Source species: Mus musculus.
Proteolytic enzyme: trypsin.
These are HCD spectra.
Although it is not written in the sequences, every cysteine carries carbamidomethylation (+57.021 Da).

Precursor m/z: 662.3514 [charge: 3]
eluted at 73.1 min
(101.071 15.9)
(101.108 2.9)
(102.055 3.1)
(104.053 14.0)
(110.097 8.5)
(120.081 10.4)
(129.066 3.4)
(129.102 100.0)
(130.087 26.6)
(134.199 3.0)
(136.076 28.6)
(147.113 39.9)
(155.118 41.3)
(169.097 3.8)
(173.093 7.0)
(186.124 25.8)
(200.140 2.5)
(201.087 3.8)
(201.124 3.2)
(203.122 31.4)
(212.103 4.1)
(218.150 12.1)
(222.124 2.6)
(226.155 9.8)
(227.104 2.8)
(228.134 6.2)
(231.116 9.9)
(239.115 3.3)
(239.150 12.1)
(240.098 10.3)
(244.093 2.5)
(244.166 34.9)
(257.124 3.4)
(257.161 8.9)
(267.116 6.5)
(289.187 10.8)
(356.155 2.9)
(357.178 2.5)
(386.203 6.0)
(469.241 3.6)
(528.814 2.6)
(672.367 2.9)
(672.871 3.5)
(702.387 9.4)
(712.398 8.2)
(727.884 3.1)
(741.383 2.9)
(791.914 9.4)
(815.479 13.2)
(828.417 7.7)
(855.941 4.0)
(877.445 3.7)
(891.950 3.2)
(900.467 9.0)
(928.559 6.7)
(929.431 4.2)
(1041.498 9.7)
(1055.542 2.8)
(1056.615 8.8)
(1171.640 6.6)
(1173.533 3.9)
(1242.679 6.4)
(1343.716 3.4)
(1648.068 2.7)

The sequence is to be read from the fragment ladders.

The precursor sits at m/z 662.3514 with charge 3+, so the neutral mass is 1984.032 Da.

y ladder from the C-terminus, baseline water + proton = 19.018:
y1 147.113: +128.095 = K
y2 218.150: +71.037 = A
y3 289.187: +71.037 = A
y? 702.387: +413.200 = a gap of unknown composition
y? 815.479: +113.092 = L/I
y? 928.559: +113.080 = L/I
y? 1056.615: +128.056 = Q
y? 1171.640: +115.025 = D
y? 1242.679: +71.039 = A
y? 1343.716: +101.037 = T
From the final y ion to the full peptide (MH+): 641.32 = a gap of unknown composition

The b-ion series, read from the N-terminus, with a start of 1.007 (one proton):
b2 186.124: +185.117 = a mass that would fit G + K
b3 257.161: +71.037 = A
b4 386.203: +129.042 = E
b? 929.431: +543.228 = a gap of unknown composition

From b 386.203, y 1343.716 and the neutral mass: 256.13 = maybe Q + Q

These singly charged ions give only part of the sequence: [185.117]AE[256.13]TADQLL[413.200]AAK. Any L could be I.

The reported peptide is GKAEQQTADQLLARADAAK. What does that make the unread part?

185.117 = GK (calculated 185.116)
256.13 = QQ (calculated 256.117)
413.200 = ARAD (calculated 413.202)
Calculated mass 1984.034 Da; observed 1984.032 Da.

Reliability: 99%
Fragment matches: 129.102: y1-18; 147.113: y1; 130.087: y1-17; 186.124: b2; 101.071: Imm-Q; 815.479: y8; 218.150: y2; 239.150: b3-18; 289.187: y3; 120.081: b3-18^2; 702.387: y7; 791.914: y15-17^2; 900.467: y17^2; 257.161: b3; 1056.615: y10; 928.559: y9; 1171.640: y11; 1242.679: y12; 386.203: b4; 929.431: b9; 855.941: y16-18^2; 169.097: b2-17; 672.871: y13^2+i; 1343.716: y13; 201.124: y2-17; 891.950: y17-17^2; 102.055: Imm-E; 727.884: y14-17^2; 672.367: y13^2; 101.108: Imm-K; 528.814: y10^2; 357.178: internal DQL; 200.140: y2-18